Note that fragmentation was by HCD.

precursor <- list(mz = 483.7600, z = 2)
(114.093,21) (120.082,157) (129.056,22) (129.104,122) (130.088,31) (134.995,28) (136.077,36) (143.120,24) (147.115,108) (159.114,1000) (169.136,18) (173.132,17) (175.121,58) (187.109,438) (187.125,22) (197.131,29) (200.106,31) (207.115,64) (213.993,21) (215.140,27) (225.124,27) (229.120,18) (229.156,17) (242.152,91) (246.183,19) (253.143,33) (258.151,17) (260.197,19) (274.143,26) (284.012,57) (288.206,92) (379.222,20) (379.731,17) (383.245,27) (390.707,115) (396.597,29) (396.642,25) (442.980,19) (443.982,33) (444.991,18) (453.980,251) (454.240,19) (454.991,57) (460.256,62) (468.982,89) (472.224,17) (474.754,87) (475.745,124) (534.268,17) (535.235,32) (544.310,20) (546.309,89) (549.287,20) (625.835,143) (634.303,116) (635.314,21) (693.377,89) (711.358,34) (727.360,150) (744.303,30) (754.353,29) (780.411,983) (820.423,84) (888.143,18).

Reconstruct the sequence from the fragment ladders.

The precursor's neutral mass is 965.505 Da, given m/z 483.7600 and charge 2+.

The y series is read from the C-terminus and starts from water plus a proton (19.018):
y1 147.115: +128.097 = K
y2 246.183: +99.068 = V
y3 383.245: +137.062 = H
y4 546.309: +163.064 = Y
y5 693.377: +147.068 = F
y6 780.411: +87.034 = S
From the end of the y ladder to the whole peptide (MH+): 186.10 = a gap that fits S + V (order open)

Beginning at a proton (1.007), read the b ions from the N-terminus:
b2 187.109: +186.102 = a gap that fits S + V (order open)
b3 274.143: +87.034 = S

Reading, N- to C-terminus: [186.102 Da]SFYHVK (unresolved stretches are given as masses).

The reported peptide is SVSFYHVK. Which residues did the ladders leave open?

186.102: SV, 186.100 by calculation
Peptide mass: 965.497 Da (calculated).

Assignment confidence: very high, 99%
Identified fragments:
120.082,imm(F)
129.104,y1-H2O
130.088,y1-NH3
136.077,imm(Y)
147.115,y1
159.114,a2
187.109,b2
229.156,y2-NH3
246.183,y2
274.143,b3
383.245,y3
390.707,y6 2+
474.754,precursor-H2O 2+
535.235,internal SFYH
546.309,y4
693.377,y5
780.411,y6